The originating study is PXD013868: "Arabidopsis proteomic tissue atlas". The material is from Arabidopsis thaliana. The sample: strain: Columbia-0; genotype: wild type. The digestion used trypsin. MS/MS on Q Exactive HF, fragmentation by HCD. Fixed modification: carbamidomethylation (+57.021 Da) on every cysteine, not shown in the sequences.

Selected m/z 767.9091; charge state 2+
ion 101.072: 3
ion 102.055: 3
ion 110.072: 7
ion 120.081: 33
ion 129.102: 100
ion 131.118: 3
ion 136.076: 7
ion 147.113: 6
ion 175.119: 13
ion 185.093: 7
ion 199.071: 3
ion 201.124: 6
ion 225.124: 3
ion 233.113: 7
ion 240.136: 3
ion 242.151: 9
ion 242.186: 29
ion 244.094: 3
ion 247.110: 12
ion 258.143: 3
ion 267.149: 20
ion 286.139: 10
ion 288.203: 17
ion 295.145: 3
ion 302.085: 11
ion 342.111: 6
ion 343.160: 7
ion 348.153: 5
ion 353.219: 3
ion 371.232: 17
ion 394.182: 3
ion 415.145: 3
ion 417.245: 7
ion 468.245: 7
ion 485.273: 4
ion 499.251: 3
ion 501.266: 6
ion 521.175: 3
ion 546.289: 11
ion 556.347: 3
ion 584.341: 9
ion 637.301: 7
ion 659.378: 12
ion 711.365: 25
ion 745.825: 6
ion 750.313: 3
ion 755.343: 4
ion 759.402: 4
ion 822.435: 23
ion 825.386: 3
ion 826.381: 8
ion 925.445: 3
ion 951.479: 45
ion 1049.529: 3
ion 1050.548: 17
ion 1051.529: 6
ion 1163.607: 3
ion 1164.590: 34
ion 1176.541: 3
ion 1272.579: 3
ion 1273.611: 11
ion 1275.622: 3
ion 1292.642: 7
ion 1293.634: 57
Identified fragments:
1293.63  y(10)
951.48  y(7)
1164.59  y(9)
242.19  b(2)
711.37  y(11)++
822.44  y(6)
371.23  b(3)
1050.55  y(8)
288.20  y(2)
175.12  y(1)
659.38  y(5)
546.29  y(4)
584.34  b(5)
136.08  imm(Y)
343.16  internal ENV
468.25  b(4)-NH3
417.25  y(3)
485.27  b(4)
759.40  precursor-NH3++
1275.62  y(10)-H2O
556.35  a(5)
353.22  b(3)-H2O
244.09  internal EN
240.14  internal KE-H2O
102.06  imm(E)
258.14  internal KE
Assignment: LKENVEYLEELR
Est. probability: 0.99
Chemical formula: C68H111N17O23 | Share of listed intensity explained: 52% | Precursor neutral mass: 1533.804 Da | Order taken from the database: none